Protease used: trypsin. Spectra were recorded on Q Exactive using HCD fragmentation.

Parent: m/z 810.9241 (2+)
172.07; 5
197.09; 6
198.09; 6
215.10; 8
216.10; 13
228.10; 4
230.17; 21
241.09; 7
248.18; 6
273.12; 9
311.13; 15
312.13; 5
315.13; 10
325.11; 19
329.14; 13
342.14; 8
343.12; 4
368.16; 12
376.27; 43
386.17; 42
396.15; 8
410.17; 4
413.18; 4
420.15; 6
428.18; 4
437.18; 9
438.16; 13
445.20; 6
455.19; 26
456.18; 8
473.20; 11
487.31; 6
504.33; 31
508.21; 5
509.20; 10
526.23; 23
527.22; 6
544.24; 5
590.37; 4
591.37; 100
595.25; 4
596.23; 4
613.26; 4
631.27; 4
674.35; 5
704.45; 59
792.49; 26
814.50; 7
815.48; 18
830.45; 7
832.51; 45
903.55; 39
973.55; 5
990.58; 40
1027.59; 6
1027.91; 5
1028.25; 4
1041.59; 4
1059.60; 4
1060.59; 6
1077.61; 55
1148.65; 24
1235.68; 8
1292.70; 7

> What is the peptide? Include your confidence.
1. [+42.0106]-ATNGSASSAQLSQK[+229.1629]	secure

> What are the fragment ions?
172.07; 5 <int(NG)>
197.09; 6 <b(2)-H2O>
198.09; 6 <int(TN-H2O)>
215.10; 8 <b(2)>
216.10; 13 <int(TN)>
228.10; 4 <unassigned>
230.17; 21 <intact tag>
241.09; 7 <unassigned>
248.18; 6 <unassigned>
273.12; 9 <int(TNG)>
311.13; 15 <b(3)-H2O>
312.13; 5 <unassigned>
315.13; 10 <unassigned>
325.11; 19 <unassigned>
329.14; 13 <b(3)>
342.14; 8 <unassigned>
343.12; 4 <unassigned>
368.16; 12 <b(4)-H2O>
376.27; 43 <y(1)>
386.17; 42 <b(4)>
396.15; 8 <unassigned>
410.17; 4 <unassigned>
413.18; 4 <unassigned>
420.15; 6 <unassigned>
428.18; 4 <unassigned>
437.18; 9 <unassigned>
438.16; 13 <unassigned>
445.20; 6 <a(5)>
455.19; 26 <b(5)-H2O>
456.18; 8 <unassigned>
473.20; 11 <b(5)>
487.31; 6 <unassigned>
504.33; 31 <y(2)>
508.21; 5 <unassigned>
509.20; 10 <unassigned>
526.23; 23 <b(6)-H2O>
527.22; 6 <unassigned>
544.24; 5 <b(6)>
590.37; 4 <unassigned>
591.37; 100 <y(3)>
595.25; 4 <unassigned>
596.23; 4 <unassigned>
613.26; 4 <b(7)-H2O>
631.27; 4 <b(7)>
674.35; 5 <unassigned>
704.45; 59 <y(4)>
792.49; 26 <unassigned>
814.50; 7 <y(5)-H2O>
815.48; 18 <y(5)-NH3>
830.45; 7 <unassigned>
832.51; 45 <y(5)>
903.55; 39 <y(6)>
973.55; 5 <y(7)-NH3>
990.58; 40 <y(7)>
1027.59; 6 <unassigned>
1027.91; 5 <unassigned>
1028.25; 4 <unassigned>
1041.59; 4 <unassigned>
1059.60; 4 <y(8)-H2O>
1060.59; 6 <y(8)-NH3>
1077.61; 55 <y(8)>
1148.65; 24 <y(9)>
1235.68; 8 <y(10)>
1292.70; 7 <y(11)>

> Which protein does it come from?
Small ribosomal subunit protein uS2z (RPSaA, Q08682), residues 2 to 15; number of other genes with the same peptide: 1.

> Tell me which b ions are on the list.
b2, b3, b4, b5, b6 and b7.

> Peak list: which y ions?
y1, y2, y3, y4, y5, y6, y7, y8, y9, y10 and y11.